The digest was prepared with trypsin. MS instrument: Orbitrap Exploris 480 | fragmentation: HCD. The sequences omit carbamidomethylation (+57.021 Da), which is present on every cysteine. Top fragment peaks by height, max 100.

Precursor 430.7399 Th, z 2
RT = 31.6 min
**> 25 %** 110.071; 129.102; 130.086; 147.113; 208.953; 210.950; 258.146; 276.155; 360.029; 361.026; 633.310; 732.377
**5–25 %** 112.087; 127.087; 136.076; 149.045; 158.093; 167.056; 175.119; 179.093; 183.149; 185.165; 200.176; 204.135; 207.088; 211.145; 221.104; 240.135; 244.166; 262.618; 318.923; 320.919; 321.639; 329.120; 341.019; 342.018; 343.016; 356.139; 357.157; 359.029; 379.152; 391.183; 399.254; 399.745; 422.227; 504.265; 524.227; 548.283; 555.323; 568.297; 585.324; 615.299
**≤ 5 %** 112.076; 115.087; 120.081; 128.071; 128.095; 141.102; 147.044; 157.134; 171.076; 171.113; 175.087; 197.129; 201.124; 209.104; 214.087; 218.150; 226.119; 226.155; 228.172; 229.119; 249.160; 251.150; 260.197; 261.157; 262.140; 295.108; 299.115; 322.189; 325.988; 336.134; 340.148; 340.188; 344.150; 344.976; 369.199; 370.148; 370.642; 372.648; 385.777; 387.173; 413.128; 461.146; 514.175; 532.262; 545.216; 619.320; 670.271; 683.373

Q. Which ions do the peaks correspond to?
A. 147.113 y1; 276.155 y2; 504.265 y4; 633.310 y5; 732.377 y6; 228.172 b2; 585.324 b5; 129.102 y1-H2O; 130.086 y1-NH3; 258.146 y2-H2O; 615.299 y5-H2O; 211.145 b2-NH3; 340.188 b3-NH3; 568.297 b5-NH3; 200.176 a2; 422.227 p-NH3²⁺

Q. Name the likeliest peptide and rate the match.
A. KVEVEEK [very high]

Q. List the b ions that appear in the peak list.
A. b2 and b5.

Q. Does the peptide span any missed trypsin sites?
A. Missed after K1; count 1.

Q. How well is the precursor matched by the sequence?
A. Against the calculated m/z of 430.7398, the error is +0.2 ppm.

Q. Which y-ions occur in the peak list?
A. y1, y2, y4, y5 and y6.